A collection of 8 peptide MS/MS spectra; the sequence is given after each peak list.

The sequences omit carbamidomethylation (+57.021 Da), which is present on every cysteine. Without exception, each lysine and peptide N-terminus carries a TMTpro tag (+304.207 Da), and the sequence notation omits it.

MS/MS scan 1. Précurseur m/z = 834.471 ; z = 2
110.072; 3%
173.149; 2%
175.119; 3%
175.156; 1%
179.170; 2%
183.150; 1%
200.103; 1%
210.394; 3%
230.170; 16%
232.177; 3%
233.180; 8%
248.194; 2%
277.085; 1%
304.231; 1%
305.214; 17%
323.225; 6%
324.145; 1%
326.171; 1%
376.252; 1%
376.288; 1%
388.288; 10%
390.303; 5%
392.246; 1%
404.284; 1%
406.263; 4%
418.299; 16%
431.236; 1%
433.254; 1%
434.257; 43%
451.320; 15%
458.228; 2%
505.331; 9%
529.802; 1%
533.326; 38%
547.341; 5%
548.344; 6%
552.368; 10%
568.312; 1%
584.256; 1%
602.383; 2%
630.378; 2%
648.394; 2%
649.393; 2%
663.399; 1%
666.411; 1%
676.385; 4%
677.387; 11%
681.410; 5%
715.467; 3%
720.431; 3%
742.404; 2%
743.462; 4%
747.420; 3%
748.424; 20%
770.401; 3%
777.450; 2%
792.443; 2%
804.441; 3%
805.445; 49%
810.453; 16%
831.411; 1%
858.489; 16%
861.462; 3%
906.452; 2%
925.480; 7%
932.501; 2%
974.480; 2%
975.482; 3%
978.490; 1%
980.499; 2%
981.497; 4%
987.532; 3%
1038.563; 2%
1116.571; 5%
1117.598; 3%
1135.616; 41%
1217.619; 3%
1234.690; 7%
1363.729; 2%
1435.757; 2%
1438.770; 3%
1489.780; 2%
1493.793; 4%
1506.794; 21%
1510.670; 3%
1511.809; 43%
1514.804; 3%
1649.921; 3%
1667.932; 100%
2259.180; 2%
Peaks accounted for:
y1	451.320
y2	552.368
y3	681.410
y4	810.453
y5	925.480
y6	1038.563
y7	1135.616
y7 2+	568.312
y8	1234.690
b1	434.257
b2	533.326
b3	630.378
b4	743.462
b5	858.489
b6	987.532
b7	1116.571
b8	1217.619
y3-H2O	663.399
y4-H2O	792.443
y7-H2O	1117.598
a1	406.263
a2	505.331
a3	602.383
a4	715.467
p	1667.932
internal-PLD	326.171
internal-PLDEE	584.256
whole tag	305.214
Call: EVPLDEETK (confident, 99%)
Chemical formula: C61[13C]14H124N12[15N]4O25
Neutral mass: 1666.927 Da

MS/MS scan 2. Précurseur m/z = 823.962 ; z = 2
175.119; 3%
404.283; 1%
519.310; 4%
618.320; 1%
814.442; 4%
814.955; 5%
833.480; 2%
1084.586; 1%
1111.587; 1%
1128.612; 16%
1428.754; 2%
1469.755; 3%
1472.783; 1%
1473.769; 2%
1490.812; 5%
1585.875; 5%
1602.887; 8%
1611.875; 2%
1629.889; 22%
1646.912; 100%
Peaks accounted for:
y1	175.119
y6	618.320
y8	814.442
y11	1128.612
b1	404.283
b2	519.310
b5	833.480
y11-NH3	1111.587
p-H2O 2+	814.955
p	1646.912
Call: VDTGRPVPGTSTR (probable, 90%)
Chemical formula: C63[13C]7H120N20[15N]2O23
Neutral mass: 1645.909 Da

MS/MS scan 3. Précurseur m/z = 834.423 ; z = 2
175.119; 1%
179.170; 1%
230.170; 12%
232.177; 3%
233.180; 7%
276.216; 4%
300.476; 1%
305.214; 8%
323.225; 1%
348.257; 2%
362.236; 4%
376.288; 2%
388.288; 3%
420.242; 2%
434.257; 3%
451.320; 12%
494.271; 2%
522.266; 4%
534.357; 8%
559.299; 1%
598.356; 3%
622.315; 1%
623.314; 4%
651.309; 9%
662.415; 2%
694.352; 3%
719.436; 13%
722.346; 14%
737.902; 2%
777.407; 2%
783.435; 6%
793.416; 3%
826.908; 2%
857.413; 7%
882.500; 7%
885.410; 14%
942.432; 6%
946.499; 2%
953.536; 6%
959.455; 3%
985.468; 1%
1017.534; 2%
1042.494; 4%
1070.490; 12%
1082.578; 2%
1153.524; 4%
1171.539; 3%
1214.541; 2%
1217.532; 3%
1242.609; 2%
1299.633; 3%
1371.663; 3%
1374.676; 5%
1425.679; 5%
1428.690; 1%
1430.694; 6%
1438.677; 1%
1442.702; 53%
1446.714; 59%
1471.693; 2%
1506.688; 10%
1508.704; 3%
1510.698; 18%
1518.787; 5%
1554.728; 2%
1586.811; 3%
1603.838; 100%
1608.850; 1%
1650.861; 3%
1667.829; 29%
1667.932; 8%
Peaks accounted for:
y1	451.320
y2	598.356
y4	783.435
y5	946.499
y6	1017.534
b1	362.236
b2	522.266
b3	651.309
b4	722.346
b5	885.410
b6	942.432
b7	1070.490
b8	1217.532
y2-CH4SO	534.357
y3-CH4SO	662.415
y4-CH4SO	719.436
y5-CH4SO	882.500
y6-CH4SO	953.536
y7-CH4SO	1082.578
y8-CH4SO	1242.609
b8-CH4SO	1153.524
a2	494.271
a3	623.314
a4	694.352
a5	857.413
a7	1042.494
p	1667.829
whole tag	305.214
Call: GCEAYGQM[Oxidation]K (confident, 99%)
Chemical formula: C58[13C]14H116N14[15N]4O22S2
Neutral mass: 1666.831 Da

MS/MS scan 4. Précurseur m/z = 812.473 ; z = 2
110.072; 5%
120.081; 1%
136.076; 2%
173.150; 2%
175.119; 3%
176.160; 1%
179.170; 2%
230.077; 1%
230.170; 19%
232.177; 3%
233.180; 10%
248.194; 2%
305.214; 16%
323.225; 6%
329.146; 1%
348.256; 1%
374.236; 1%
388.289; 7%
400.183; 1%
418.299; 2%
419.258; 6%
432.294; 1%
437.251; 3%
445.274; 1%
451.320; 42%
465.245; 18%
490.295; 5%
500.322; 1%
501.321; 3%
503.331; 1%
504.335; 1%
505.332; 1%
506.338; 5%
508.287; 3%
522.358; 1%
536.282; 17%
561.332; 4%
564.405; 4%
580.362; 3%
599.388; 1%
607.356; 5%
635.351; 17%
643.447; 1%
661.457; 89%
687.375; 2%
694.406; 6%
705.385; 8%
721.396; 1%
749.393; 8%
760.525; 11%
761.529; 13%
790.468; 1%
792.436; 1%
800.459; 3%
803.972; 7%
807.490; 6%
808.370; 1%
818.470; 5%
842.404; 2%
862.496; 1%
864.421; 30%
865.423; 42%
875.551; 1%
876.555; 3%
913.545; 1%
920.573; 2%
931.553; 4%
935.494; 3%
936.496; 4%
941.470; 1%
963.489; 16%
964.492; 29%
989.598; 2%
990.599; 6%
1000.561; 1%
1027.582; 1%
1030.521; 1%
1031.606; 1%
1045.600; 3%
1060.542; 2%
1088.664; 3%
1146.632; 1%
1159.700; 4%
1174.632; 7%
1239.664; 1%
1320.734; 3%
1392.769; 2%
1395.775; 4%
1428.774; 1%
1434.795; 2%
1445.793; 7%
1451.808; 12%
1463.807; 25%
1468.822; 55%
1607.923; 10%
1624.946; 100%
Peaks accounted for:
y1	451.320
y2	564.405
y3	661.457
y4	760.525
y5	875.551
y6	989.598
y7	1088.664
y8	1159.700
b1	465.245
b2	536.282
b3	635.351
b4	749.393
b5	864.421
b6	963.489
b7	1060.542
y3-H2O	643.447
a1	437.251
a2	508.287
a3	607.356
a4	721.396
a6	935.494
internal-VND	329.146
internal-AVND	400.183
whole tag	305.214
Call: CAVNDVPLK (confident, 99%)
Chemical formula: C59[13C]14H124N14[15N]4O20S
Neutral mass: 1622.931 Da

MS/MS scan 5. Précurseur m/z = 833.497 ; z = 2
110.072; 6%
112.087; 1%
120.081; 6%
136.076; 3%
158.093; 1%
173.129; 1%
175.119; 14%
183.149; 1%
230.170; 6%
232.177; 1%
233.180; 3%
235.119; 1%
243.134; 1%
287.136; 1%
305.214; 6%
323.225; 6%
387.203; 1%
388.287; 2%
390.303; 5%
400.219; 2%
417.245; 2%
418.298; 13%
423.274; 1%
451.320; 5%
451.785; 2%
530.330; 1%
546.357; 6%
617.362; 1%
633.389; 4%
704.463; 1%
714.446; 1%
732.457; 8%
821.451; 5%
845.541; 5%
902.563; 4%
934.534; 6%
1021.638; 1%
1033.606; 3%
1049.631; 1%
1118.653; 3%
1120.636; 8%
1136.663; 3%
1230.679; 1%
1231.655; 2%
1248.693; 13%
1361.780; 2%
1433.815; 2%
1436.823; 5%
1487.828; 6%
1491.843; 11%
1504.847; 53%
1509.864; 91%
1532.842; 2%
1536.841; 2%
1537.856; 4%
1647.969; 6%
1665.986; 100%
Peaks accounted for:
y1	175.119
y3	417.245
y4	530.330
y5	617.362
y7	821.451
y8	934.534
y9	1033.606
y10	1120.636
y11	1248.693
b1	418.298
b2	546.357
b3	633.389
b4	732.457
b5	845.541
b6	902.563
b7	1049.631
b8	1136.663
y1-NH3	158.093
y2-NH3	287.136
y3-NH3	400.219
y11-H2O	1230.679
b4-H2O	714.446
b8-H2O	1118.653
a1	390.303
a4	704.463
a7	1021.638
p	1665.986
imm(R-NH3)	112.087
imm(F)	120.081
whole tag	305.214
Call: LQSVLGFSILER (confident, 99%)
Chemical formula: C70[13C]7H129N17[15N]2O21
Neutral mass: 1664.979 Da

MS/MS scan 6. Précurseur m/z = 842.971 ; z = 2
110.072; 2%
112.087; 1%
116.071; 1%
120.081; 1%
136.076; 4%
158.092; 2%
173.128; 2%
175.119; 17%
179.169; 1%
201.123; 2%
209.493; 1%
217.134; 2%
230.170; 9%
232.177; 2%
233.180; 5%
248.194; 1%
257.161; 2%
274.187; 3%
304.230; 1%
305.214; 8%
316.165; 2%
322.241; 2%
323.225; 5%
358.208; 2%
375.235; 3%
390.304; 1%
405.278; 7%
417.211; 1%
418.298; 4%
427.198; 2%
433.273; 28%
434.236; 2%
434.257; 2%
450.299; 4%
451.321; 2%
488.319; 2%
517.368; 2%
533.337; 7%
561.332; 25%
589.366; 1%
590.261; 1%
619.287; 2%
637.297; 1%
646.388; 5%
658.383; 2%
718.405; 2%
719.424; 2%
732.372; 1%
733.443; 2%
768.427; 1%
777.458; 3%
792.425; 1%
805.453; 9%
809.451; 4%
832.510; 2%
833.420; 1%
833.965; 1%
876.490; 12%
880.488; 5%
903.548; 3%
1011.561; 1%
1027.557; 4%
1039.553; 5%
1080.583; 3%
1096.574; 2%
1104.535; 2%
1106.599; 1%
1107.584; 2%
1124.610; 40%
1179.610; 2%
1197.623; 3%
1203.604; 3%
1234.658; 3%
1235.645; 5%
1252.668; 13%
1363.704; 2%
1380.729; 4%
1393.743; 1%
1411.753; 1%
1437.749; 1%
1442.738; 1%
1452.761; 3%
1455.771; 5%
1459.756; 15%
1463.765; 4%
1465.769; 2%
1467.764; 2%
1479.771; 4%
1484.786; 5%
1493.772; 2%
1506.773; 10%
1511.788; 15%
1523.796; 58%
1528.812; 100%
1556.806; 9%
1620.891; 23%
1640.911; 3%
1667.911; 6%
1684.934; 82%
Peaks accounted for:
y1	175.119
y2	274.187
y3	375.235
y4	488.319
y5	589.366
y6	646.388
y7	809.451
y8	880.488
y9	1027.557
y10	1124.610
y11	1252.668
b1	433.273
b2	561.332
b3	658.383
b4	805.453
b5	876.490
b6	1039.553
b7	1096.574
b8	1197.623
b10	1411.753
y1-NH3	158.092
y2-NH3	257.161
y3-NH3	358.208
y7-NH3	792.425
y10-H2O	1106.599
y10-NH3	1107.584
y11-H2O	1234.658
y11-NH3	1235.645
b8-H2O	1179.610
b10-H2O	1393.743
a1	405.278
a2	533.337
a4	777.458
a6	1011.561
p-H2O 2+	833.965
p	1684.934
internal-PFA	316.165
internal-PFAYGT	637.297
imm(R-NH3)	112.087
imm(F)	120.081
imm(Y)	136.076
whole tag	305.214
Call: QQPFAYGTLTVR (confident, 99%)
Chemical formula: C71[13C]7H122N18[15N]2O21
Neutral mass: 1683.927 Da

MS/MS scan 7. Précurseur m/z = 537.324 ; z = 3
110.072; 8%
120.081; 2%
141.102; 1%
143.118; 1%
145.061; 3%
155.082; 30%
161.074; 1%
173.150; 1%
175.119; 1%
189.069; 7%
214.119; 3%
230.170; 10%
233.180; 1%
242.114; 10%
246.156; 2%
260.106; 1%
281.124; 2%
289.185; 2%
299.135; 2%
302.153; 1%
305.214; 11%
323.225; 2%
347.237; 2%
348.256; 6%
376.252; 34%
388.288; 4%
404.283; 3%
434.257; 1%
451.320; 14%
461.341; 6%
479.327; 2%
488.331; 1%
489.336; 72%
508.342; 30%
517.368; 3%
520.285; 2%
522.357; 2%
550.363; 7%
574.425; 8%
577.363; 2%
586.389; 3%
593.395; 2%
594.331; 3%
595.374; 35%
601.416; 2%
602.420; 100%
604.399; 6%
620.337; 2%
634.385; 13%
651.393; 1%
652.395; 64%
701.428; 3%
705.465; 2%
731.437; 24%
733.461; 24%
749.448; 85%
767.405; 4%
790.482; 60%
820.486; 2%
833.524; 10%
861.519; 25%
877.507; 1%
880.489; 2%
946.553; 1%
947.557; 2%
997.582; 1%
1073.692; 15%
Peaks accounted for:
y1	451.320
y2	508.342
y3	595.374
y4	652.395
y5	749.448
y6	820.486
y7	877.507
b1	376.252
b2	489.336
b3	602.420
b4	733.461
b5	790.482
b6	861.519
y3-H2O	577.363
y3-H2O 2+	289.185
y4-H2O	634.385
y5-H2O	731.437
b8-H2O	997.582
a1	348.256
a2	461.341
a3	574.425
a4	705.465
a6	833.524
internal-GS	145.061
internal-PG	155.082
internal-MG-CO	161.074
internal-MG	189.069
internal-PGS	242.114
internal-MGA	260.106
internal-PGSG	299.135
internal-IMG	302.153
whole tag	305.214
Call: ALIMGAPGSGK (confident, 99%)
Chemical formula: C59[13C]14H126N14[15N]4O19S
Neutral mass: 1608.950 Da

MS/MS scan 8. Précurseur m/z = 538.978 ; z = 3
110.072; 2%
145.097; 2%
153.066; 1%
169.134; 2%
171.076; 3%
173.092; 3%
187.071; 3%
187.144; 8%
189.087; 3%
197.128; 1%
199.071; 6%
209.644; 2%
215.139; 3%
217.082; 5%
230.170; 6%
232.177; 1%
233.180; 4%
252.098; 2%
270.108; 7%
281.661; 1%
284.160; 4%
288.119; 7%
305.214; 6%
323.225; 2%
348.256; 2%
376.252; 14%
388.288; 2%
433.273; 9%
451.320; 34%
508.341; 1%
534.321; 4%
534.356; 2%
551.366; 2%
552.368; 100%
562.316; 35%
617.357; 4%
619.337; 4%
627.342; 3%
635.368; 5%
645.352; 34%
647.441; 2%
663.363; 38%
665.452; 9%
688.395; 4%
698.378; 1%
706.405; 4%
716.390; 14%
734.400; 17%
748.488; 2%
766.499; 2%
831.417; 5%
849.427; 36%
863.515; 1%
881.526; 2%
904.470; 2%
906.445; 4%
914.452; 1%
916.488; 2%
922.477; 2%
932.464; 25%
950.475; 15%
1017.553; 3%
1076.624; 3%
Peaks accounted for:
y1	451.320
y2	552.368
y3	665.452
y4	766.499
y5	881.526
b1	376.252
b2	433.273
b3	562.316
b4	663.363
b5	734.400
b6	849.427
b7	950.475
y2-H2O	534.356
y3-H2O	647.441
y4-H2O	748.488
y5-H2O	863.515
b4-H2O	645.352
b5-H2O	716.390
b6-H2O	831.417
b7-H2O	932.464
a1	348.256
a3	534.321
a4	635.368
a5	706.405
a7	922.477
internal-TA-CO	145.097
internal-TA	173.092
internal-GE	187.071
internal-TI-CO	187.144
internal-DT-CO	189.087
internal-TI-H2O	197.128
internal-DT-H2O	199.071
internal-TI	215.139
internal-DT	217.082
internal-GET-H2O	270.108
internal-GET	288.119
whole tag	305.214
Call: AGETADTITK (confident, 99%)
Chemical formula: C57[13C]14H121N13[15N]4O24
Neutral mass: 1613.912 Da

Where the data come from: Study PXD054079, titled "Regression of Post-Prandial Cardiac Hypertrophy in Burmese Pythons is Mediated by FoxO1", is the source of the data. Source species: Python bivittatus. Enzymatic digestion was performed using trypsin. Mass spectrometer: Q Exactive HF-X. Fragments with a clear isotope pattern were recalculated as singly charged ions.